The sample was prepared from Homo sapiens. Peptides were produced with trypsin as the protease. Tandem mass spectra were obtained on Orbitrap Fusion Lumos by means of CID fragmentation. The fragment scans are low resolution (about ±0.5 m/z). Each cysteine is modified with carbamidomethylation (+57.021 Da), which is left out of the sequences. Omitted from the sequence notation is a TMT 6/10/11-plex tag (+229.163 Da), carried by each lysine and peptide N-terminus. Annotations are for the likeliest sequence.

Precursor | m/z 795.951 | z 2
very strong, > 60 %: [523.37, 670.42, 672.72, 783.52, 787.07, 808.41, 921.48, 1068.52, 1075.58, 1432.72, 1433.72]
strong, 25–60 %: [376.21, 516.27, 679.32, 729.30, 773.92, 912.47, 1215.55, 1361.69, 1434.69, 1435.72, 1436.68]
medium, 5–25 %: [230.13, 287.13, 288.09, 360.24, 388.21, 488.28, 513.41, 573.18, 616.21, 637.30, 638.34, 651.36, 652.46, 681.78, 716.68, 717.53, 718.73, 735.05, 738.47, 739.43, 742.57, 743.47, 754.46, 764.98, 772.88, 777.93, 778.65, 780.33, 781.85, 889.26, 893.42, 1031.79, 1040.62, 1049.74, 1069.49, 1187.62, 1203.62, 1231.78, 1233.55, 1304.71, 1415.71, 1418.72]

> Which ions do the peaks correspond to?
  376.21 y1+
  523.37 y2+
  670.42 y3+
  783.52 y4+
  912.47 y5+
  1075.58 y6+
  1203.62 y7+
  1304.71 y8+
  287.13 b1+
  388.21 b2+
  516.27 b3+
  679.32 b4+
  808.41 b5+
  921.48 b6+
  1068.52 b7+
  1215.55 b8+
  360.24 a2+
  488.28 a3+
  651.36 a4+
  893.42 a6+
  1187.62 a8+
  787.07 parent-H2O++
  1069.49 b7+ isotope

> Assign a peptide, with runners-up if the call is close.
GTQYELFFK
How sure: confident

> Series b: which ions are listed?
b1, b2, b3, b4, b5, b6, b7 and b8.

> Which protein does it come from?
Chondroitin sulfate N-acetylgalactosaminyltransferase 2 (CSGALNACT2, Q8N6G5), residues 230 to 238.